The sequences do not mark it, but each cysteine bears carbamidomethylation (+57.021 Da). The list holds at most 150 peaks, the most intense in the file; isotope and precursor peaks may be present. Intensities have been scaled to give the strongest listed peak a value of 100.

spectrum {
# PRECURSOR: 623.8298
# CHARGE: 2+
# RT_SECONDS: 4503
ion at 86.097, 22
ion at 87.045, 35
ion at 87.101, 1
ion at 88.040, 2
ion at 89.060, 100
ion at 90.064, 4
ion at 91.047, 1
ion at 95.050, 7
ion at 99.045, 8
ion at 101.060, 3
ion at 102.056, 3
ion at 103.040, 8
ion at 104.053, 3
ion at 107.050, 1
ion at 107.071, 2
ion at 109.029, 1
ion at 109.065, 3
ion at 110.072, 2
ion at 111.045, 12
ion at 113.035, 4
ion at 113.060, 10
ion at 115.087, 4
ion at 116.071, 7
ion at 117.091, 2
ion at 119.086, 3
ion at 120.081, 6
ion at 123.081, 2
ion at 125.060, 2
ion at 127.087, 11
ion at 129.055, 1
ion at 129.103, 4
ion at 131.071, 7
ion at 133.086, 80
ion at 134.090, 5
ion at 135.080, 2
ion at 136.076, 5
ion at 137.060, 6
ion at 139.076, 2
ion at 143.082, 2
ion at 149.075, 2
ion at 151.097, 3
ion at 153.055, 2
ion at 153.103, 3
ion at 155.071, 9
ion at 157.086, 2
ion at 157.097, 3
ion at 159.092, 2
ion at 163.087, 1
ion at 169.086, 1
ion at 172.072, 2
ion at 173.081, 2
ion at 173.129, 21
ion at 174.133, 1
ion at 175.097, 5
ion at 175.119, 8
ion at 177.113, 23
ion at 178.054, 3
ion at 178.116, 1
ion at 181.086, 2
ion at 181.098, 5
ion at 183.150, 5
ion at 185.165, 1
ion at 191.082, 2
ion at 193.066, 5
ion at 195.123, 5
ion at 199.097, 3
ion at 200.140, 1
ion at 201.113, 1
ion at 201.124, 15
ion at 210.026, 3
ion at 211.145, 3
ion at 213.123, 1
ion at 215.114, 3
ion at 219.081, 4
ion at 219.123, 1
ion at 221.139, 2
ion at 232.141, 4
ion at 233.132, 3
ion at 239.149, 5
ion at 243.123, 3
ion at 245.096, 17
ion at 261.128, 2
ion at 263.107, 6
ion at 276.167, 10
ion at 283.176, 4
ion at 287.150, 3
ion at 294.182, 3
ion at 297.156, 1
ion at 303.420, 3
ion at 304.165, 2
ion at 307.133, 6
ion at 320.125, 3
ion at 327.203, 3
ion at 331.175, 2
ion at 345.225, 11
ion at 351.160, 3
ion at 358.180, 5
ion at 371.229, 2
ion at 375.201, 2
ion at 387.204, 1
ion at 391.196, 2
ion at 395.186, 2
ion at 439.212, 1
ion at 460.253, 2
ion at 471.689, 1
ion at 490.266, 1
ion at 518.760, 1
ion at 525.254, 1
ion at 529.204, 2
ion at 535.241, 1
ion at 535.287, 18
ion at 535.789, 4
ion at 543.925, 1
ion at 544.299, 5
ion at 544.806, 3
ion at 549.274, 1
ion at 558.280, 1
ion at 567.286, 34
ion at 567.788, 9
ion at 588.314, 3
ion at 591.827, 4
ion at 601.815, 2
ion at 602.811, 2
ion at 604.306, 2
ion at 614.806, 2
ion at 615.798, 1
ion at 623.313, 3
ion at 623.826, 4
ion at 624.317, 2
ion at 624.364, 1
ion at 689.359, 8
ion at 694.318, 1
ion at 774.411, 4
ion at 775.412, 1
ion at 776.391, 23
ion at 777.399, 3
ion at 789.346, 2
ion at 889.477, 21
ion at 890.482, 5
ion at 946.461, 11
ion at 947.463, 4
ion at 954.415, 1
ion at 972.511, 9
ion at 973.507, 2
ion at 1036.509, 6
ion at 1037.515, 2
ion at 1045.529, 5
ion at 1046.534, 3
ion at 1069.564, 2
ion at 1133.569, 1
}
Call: IPM[Oxidation]ISTQDIGR (prob. 0.99)
Chemical formula: C52H91N15O18S; Theoretical neutral mass: 1245.6387 Da; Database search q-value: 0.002; Taxon: Candidatus Nitrospira; Measured neutral mass: 1245.645 Da; Stretches of unproven order: none
Assignments: 86.097 -> L/I immonium, 87.101 -> L/I immonium iso1, 88.040 -> D immonium, 104.053 -> M immonium, 175.119 -> y1, 183.150 -> a2, 211.145 -> b2, 215.114 -> y2-NH3, 232.141 -> y2, 294.182 -> b3-CH4SO, 345.225 -> y3, 358.180 -> b3, 460.253 -> y4, 518.760 -> y9(2+), 535.287 -> y10-CH4SO(2+), 535.789 -> y10-CH4SO(2+) iso1, 558.280 -> y10-H2O(2+), 567.286 -> y10(2+), 567.788 -> y10(2+) iso1, 588.314 -> y5, 591.827 -> p-CH4SO(2+), 623.826 -> p(2+), 689.359 -> y6, 776.391 -> y7, 777.399 -> y7 iso1, 889.477 -> y8, 890.482 -> y8 iso1, 972.511 -> y9-CH4SO, 973.507 -> y9-CH4SO iso1, 1036.509 -> y9, 1037.515 -> y9 iso1, 1069.564 -> y10-CH4SO, 1133.569 -> y10

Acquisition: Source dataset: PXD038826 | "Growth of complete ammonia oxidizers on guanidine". The sample originates from Candidatus Nitrospira inopinata. The enzyme used for digestion was trypsin. Tandem mass spectra were obtained on Q Exactive HF by means of HCD fragmentation.